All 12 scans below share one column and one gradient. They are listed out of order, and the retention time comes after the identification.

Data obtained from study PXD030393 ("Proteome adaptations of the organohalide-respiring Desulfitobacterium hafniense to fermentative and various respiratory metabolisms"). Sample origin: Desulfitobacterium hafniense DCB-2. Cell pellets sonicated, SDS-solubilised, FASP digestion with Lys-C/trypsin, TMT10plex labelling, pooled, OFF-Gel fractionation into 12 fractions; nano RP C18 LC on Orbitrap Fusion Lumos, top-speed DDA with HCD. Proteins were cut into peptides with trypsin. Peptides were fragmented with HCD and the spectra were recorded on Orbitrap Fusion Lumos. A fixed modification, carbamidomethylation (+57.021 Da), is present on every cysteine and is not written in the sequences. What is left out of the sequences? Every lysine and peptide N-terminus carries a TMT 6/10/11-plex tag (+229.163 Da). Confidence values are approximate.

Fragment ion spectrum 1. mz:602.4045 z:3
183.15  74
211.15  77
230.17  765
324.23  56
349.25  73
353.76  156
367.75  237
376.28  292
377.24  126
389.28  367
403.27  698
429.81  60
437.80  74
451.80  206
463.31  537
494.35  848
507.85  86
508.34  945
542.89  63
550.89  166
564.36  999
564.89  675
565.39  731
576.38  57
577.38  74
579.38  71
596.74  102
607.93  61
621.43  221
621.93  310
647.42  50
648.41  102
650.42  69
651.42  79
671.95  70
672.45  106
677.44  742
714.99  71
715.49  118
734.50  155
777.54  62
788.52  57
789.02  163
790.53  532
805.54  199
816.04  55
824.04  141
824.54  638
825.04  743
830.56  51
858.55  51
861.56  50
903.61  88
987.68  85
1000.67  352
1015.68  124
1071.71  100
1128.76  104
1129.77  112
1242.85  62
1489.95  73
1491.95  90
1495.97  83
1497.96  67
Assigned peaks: 183.15 internal PI-CO | 211.15 internal PI | 230.17 intact tag | 324.23 internal PIL | 349.25 a1 | 367.75 b2^2 | 376.28 y1 | 377.24 b1 | 403.27 b3^2 | 451.80 b4^2 | 463.31 y2 | 508.34 b5^2 | 564.36 y3 | 564.89 b6^2 | 565.39 b6^2 iso1 | 621.43 b7^2 | 621.93 b7^2 iso1 | 671.95 b8^2 | 672.45 b8^2 iso1 | 677.44 y4 | 714.99 y9^2 | 715.49 y9^2 iso1 | 734.50 b2 | 777.54 a3 | 790.53 y5 | 805.54 b3 | 903.61 y6 | 987.68 a5 | 1000.67 y7 | 1015.68 b5 | 1071.71 y8 | 1128.76 b6 | 1129.77 b6 iso1
Interpretation: FKAPILLTSK
Confidence: very high
RT: 96.8 min

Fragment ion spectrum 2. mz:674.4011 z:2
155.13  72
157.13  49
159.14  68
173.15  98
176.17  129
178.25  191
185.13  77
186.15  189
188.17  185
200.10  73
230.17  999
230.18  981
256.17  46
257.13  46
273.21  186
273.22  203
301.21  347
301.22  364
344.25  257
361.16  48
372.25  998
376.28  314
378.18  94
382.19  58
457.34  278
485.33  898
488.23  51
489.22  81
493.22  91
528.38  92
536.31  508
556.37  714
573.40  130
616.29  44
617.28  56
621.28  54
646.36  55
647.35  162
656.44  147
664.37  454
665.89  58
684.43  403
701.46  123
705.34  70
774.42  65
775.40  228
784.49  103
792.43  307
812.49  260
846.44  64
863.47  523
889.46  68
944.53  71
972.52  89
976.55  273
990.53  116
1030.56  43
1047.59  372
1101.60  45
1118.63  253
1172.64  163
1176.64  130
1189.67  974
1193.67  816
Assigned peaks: 157.13 internal AL-CO | 185.13 internal AL | 200.10 internal AQ | 230.17 intact tag | 256.17 internal ALA | 257.13 internal QQ | 273.21 a1 | 301.21 b1 | 344.25 a2 | 372.25 b2 | 376.28 y1 | 457.34 a3 | 485.33 b3 | 528.38 a4 | 536.31 y2 | 556.37 b4 | 646.36 y3-H2O | 647.35 y3-NH3 | 656.44 a5 | 664.37 y3 | 665.89 precursor-NH3^2 | 684.43 b5 | 774.42 y4-H2O | 775.40 y4-NH3 | 784.49 a6 | 792.43 y4 | 812.49 b6 | 846.44 y5-NH3 | 863.47 y5 | 944.53 a7 | 972.52 b7 | 976.55 y6 | 1030.56 y7-NH3 | 1047.59 y7
Interpretation: AALAQQCK
Confidence: very high
RT: 59.5 min

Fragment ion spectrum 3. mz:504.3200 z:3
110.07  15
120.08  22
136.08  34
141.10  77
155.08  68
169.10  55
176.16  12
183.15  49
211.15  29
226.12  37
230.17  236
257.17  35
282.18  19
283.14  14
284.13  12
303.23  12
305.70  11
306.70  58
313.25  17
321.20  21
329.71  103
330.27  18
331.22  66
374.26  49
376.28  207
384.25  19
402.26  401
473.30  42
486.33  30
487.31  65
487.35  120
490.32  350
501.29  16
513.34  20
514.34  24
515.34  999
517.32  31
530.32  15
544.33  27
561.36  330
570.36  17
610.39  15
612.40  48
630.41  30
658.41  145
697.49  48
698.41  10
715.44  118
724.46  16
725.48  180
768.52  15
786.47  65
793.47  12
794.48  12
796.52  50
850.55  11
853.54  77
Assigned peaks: 141.10 internal PA-CO | 155.08 internal GP | 169.10 internal PA | 183.15 internal IP-CO | 211.15 internal IP | 226.12 internal AGP | 230.17 intact tag | 282.18 internal AIP | 283.14 internal PAN | 303.23 a1 | 321.20 y4-NH3^2 | 329.71 y4^2 | 331.22 b1 | 374.26 a2 | 376.28 y1 | 384.25 b2-H2O | 402.26 b2 | 473.30 y2-NH3 | 487.35 a3 | 490.32 y2 | 515.34 b3 | 544.33 y3-NH3 | 561.36 y3 | 612.40 b4 | 658.41 y4 | 697.49 a5 | 698.41 y5-NH3 | 715.44 y5 | 725.48 b5 | 768.52 a6 | 786.47 y6 | 796.52 b6 | 853.54 b7
Interpretation: TAIPLAGPANK
Confidence: very high
RT: 81.5 min

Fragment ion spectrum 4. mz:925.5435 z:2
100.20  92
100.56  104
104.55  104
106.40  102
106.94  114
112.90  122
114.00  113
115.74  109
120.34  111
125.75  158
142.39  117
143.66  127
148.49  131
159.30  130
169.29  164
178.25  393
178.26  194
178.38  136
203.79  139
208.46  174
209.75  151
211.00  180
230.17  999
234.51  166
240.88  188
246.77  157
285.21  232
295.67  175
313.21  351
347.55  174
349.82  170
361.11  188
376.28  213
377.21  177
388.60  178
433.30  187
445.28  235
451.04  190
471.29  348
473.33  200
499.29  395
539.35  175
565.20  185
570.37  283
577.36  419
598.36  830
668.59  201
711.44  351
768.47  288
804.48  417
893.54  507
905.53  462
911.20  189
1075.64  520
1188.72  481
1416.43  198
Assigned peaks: 230.17 intact tag | 376.28 y1 | 377.21 b1 | 433.30 y2 | 499.29 b2-CH4SO | 577.36 y4 | 598.36 b3-CH4SO | 711.44 b4-CH4SO | 768.47 b5-CH4SO | 804.48 y7 | 893.54 precursor-CH4SO^2 | 905.53 y8 | 1075.64 y10 | 1188.72 y11
Interpretation: M[+15.9949]WVIGLTGGIGSGK
Confidence: very high
RT: 106.4 min

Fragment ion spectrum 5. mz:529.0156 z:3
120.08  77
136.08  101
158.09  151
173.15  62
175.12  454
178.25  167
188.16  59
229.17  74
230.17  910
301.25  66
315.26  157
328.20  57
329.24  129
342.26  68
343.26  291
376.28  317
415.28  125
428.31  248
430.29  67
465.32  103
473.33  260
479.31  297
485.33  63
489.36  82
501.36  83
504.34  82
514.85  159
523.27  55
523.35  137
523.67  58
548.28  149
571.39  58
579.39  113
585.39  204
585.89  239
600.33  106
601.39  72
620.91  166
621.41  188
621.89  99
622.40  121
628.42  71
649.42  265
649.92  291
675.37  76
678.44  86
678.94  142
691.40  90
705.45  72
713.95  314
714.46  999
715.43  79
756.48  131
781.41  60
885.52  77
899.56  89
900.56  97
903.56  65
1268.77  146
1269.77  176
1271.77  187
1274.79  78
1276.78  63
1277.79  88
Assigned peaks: 158.09 y1-NH3 | 175.12 y1 | 230.17 intact tag | 315.26 a1 | 328.20 y3-NH3 | 343.26 b1 | 415.28 b3^2 | 479.31 b4^2 | 585.39 b6^2 | 585.89 b6^2 iso1 | 620.91 b7^2 | 621.41 b7^2 iso1 | 621.89 y9^2 | 622.40 y9^2 iso1 | 628.42 y6 | 649.42 b8^2 | 649.92 b8^2 iso1 | 756.48 y7 | 885.52 y8
Interpretation: LKEQVLAGLR
Confidence: very high
RT: 86.9 min

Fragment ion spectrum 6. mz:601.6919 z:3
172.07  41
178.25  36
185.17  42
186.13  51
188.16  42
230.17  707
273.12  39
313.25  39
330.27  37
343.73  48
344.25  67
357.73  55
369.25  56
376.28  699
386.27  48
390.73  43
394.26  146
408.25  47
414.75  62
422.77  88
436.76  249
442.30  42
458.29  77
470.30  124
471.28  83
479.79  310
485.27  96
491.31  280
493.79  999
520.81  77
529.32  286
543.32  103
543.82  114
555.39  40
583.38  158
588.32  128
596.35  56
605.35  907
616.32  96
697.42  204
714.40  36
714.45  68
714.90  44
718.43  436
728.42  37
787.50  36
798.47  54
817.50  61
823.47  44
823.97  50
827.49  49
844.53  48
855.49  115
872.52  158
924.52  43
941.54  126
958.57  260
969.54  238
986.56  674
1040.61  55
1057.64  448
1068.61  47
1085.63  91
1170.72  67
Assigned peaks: 172.07 internal GN | 230.17 intact tag | 273.12 internal NTG | 357.73 b4^2 | 376.28 y1 | 386.27 b1 | 408.25 b5^2 | 436.76 b6^2 | 470.30 b2-NH3 | 485.27 b7-NH3^2 | 491.31 y2 | 493.79 b7^2 | 543.32 b8^2 | 543.82 b8^2 iso1 | 583.38 b3-NH3 | 588.32 y3-NH3 | 605.35 y3 | 697.42 b4-NH3 | 714.40 b11^2 | 714.45 b4 | 714.90 b11^2 iso1 | 718.43 y4 | 798.47 b5-NH3 | 817.50 y5 | 844.53 a6 | 855.49 b6-NH3 | 872.52 b6 | 958.57 a7 | 969.54 b7-NH3 | 986.56 b7 | 1057.64 a8 | 1068.61 b8-NH3 | 1085.63 b8
Interpretation: RTLNTGNVINDK
Confidence: very high
RT: 64.3 min

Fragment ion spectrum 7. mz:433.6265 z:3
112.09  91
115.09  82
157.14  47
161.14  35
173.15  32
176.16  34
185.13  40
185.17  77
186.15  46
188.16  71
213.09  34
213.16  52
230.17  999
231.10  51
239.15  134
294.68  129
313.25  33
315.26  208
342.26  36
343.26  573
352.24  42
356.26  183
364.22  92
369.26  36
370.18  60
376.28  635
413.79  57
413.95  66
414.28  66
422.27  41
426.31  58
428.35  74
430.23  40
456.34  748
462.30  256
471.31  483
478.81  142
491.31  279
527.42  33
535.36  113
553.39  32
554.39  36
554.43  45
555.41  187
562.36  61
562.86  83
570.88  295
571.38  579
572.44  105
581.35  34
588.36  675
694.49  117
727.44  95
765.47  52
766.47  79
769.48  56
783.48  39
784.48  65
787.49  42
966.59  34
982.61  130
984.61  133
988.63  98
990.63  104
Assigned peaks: 112.09 imm(R-NH3) | 185.17 internal IV-CO | 213.09 internal PD | 213.16 internal IV | 230.17 intact tag | 294.68 y3^2 | 315.26 a1 | 343.26 b1 | 356.26 b4^2 | 364.22 y4-NH3^2 | 369.26 internal IVR | 376.28 y1 | 422.27 y5^2 | 428.35 a2 | 456.34 b2 | 462.30 b6^2 | 478.81 y6^2 | 491.31 y2 | 527.42 a3 | 555.41 b3 | 588.36 y3 | 694.49 b4-NH3 | 727.44 y4-NH3
Interpretation: IIVRPDK
Confidence: very high
RT: 68.2 min

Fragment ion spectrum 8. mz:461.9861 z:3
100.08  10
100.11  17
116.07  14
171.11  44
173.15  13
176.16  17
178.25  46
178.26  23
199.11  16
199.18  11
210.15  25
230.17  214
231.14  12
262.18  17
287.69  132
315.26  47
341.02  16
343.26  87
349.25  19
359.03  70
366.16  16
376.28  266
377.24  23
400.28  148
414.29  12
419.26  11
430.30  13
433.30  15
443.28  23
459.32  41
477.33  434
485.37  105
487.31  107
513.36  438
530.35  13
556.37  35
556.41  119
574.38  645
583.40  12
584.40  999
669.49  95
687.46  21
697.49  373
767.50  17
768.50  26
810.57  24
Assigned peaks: 171.11 internal GL | 199.11 internal PT | 230.17 intact tag | 287.69 y3^2 | 315.26 a1 | 343.26 b1 | 376.28 y1 | 400.28 b2 | 459.32 y2-H2O | 477.33 y2 | 485.37 a3 | 513.36 b3 | 556.37 y3-H2O | 556.41 a4 | 574.38 y3 | 584.40 b4 | 669.49 a5 | 687.46 y4 | 697.49 b5 | 810.57 b6
Interpretation: LGLALLPTK
Confidence: very high
RT: 109.4 min

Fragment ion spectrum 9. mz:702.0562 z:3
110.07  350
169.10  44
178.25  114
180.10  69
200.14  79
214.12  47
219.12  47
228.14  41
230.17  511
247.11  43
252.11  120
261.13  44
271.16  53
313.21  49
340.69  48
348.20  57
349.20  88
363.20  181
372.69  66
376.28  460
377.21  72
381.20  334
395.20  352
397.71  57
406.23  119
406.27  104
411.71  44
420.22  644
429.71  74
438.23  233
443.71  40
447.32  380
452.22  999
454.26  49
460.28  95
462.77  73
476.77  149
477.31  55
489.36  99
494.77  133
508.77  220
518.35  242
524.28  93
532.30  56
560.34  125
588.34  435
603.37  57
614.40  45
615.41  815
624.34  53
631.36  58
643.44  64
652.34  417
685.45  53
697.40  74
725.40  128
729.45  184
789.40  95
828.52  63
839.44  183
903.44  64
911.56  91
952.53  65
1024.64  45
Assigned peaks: 110.07 imm(H) | 169.10 internal PA | 200.14 internal NI-CO | 214.12 internal VN | 219.12 internal M[+15.9949]V-CO | 228.14 internal NI | 230.17 intact tag | 247.11 internal M[+15.9949]V | 252.11 internal HN | 261.13 internal IM[+15.9949] | 376.28 y1 | 377.21 b1 | 395.20 b4^2 | 443.71 b5-NH3^2 | 447.32 y2 | 452.22 b5^2 | 460.28 b2-CH4SO | 508.77 b6^2 | 518.35 y3 | 524.28 b2 | 588.34 b3-CH4SO | 615.41 y4 | 624.34 a3 | 652.34 b3 | 725.40 b4-CH4SO | 729.45 y5 | 789.40 b4 | 828.52 y6 | 839.44 b5-CH4SO | 903.44 b5 | 911.56 y7-CH4SO | 952.53 b6-CH4SO | 1024.64 y8-CH4SO
Interpretation: M[+15.9949]FQHNIIM[+15.9949]VNPAAK
Confidence: very high
RT: 78.0 min

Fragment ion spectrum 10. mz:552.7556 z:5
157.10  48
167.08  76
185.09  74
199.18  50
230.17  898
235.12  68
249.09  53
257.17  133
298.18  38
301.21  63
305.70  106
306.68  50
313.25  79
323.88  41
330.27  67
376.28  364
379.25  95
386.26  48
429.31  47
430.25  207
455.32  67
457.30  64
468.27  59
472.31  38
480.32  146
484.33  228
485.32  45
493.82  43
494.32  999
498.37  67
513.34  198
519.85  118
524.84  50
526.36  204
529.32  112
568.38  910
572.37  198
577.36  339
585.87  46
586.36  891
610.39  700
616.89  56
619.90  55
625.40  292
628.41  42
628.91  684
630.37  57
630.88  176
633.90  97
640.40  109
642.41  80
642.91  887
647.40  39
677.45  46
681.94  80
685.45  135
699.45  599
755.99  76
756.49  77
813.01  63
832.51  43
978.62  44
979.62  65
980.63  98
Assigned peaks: 157.10 internal PS-CO | 167.08 internal PS-H2O | 185.09 internal PS | 230.17 intact tag | 235.12 internal PH | 257.17 y2^2 | 298.18 internal PSI | 301.21 b1 | 305.70 y3^2 | 376.28 y1 | 379.25 y6^3 | 429.31 internal AK | 430.25 b2 | 455.32 internal KP | 484.33 y4^2 | 485.32 b5-H2O^2 | 494.32 b5^2 | 513.34 y2 | 519.85 y5^2 | 526.36 internal PAK | 529.32 b3 | 568.38 y6^2 | 577.36 b7-H2O^2 | 586.36 b7^2 | 610.39 y3 | 616.89 y7-NH3^2 | 625.40 y7^2 | 630.37 b4 | 633.90 b8-H2O^2 | 640.40 internal NPAK | 642.91 b8^2 | 681.94 y8^2 | 699.45 b9^2 | 755.99 b10^2 | 756.49 b10^2 iso1 | 813.01 b11^2
Interpretation: AEVTKPSILINPAKPHK
Confidence: very high
RT: 79.1 min

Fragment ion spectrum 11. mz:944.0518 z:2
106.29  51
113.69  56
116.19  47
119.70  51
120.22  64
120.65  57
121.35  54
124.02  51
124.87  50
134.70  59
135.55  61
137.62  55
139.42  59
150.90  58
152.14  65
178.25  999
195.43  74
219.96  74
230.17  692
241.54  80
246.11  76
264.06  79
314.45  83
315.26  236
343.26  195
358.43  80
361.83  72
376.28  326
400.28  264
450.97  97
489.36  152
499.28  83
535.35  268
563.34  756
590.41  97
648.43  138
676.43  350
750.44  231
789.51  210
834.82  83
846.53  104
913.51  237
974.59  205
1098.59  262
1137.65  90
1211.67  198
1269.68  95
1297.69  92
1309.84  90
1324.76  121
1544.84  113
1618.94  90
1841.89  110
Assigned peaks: 230.17 intact tag | 315.26 a1 | 343.26 b1 | 376.28 y1 | 400.28 b2 | 489.36 y2 | 535.35 a3 | 563.34 b3 | 590.41 y3 | 648.43 a4 | 676.43 b4 | 750.44 y4 | 789.51 b5 | 846.53 b6 | 913.51 y5 | 974.59 b7 | 1098.59 y7 | 1137.65 b8 | 1211.67 y8 | 1297.69 b9 | 1324.76 y9 | 1544.84 y11
Interpretation: LGYILGQYCTLK
Confidence: very high
RT: 112.2 min

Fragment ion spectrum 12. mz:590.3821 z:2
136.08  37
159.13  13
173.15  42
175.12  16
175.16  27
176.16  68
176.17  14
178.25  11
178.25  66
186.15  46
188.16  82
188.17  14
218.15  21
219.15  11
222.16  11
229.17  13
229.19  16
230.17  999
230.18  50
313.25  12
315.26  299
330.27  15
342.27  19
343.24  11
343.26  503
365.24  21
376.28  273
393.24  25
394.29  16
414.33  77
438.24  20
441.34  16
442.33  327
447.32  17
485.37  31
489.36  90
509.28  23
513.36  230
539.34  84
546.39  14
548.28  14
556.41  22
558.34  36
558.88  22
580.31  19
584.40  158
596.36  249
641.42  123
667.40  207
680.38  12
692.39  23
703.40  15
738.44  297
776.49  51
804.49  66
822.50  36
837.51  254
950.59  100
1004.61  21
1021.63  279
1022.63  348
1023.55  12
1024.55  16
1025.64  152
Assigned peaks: 136.08 imm(Y) | 230.17 intact tag | 315.26 a1 | 343.26 b1 | 376.28 y1 | 414.33 a2 | 442.33 b2 | 485.37 a3 | 513.36 b3 | 539.34 y2 | 556.41 a4 | 584.40 b4 | 596.36 y3 | 641.42 b5 | 667.40 y4 | 738.44 y5 | 776.49 a6 | 804.49 b6 | 837.51 y6
Interpretation: LVAAGYK
Confidence: very high
RT: 75.7 min